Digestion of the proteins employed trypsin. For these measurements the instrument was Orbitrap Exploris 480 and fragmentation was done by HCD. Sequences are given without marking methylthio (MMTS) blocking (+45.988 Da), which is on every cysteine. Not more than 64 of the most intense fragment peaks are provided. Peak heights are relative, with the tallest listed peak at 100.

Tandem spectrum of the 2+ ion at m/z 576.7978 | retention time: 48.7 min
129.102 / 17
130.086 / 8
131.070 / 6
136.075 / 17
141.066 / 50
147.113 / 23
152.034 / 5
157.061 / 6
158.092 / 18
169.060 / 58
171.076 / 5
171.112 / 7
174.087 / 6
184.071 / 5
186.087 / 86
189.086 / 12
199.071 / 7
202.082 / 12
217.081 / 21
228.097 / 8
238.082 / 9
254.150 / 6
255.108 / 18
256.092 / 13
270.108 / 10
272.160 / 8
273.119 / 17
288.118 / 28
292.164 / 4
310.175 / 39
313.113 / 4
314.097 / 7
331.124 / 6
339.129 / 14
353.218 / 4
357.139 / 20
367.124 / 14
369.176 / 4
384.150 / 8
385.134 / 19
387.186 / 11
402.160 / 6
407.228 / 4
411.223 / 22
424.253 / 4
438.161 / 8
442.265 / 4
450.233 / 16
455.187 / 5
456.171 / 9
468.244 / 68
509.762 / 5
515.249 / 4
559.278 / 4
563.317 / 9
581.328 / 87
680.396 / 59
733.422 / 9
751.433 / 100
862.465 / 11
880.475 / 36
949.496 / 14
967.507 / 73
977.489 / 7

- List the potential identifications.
  ANSEAVLGTYK
Posterior probability: 99%
Other contenders: none close

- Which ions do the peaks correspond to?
  m/z 147.113: y1
m/z 310.175: y2
m/z 411.223: y3
m/z 468.244: y4
m/z 581.328: y5
m/z 680.396: y6
m/z 751.433: y7
m/z 880.475: y8
m/z 967.507: y9
m/z 186.087: b2
m/z 273.119: b3
m/z 402.160: b4
m/z 129.102: y1-H2O
m/z 130.086: y1-NH3
m/z 292.164: y2-H2O
m/z 450.233: y4-H2O
m/z 563.317: y5-H2O
m/z 733.422: y7-H2O
m/z 862.465: y8-H2O
m/z 949.496: y9-H2O
m/z 169.060: b2-NH3
m/z 255.108: b3-H2O
m/z 256.092: b3-NH3
m/z 384.150: b4-H2O
m/z 385.134: b4-NH3
m/z 455.187: b5-H2O
m/z 456.171: b5-NH3
m/z 158.092: a2
m/z 171.112: internal-AV
m/z 174.087: internal-NS-CO
m/z 184.071: internal-NS-H2O
m/z 189.086: internal-SE-CO
m/z 199.071: internal-SE-H2O
m/z 202.082: internal-NS
m/z 217.081: internal-SE
m/z 254.150: internal-LGT-H2O
m/z 270.108: internal-SEA-H2O
m/z 272.160: internal-LGT
m/z 288.118: internal-SEA
m/z 313.113: internal-NSE-H2O
m/z 331.124: internal-NSE
m/z 387.186: internal-SEAV
m/z 136.075: immonium Y

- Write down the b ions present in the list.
  b2, b3 and b4.

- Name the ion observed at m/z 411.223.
  It is y3 at m/z 411.223: the last 3 residues (TYK), charge 1+.

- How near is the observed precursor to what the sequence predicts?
  Against the calculated m/z of 576.7984, the error is -1.0 ppm.

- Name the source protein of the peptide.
  Fructose-bisphosphate aldolase (AXG93_4324s1250, A0A176VZW8), residues 328 to 338.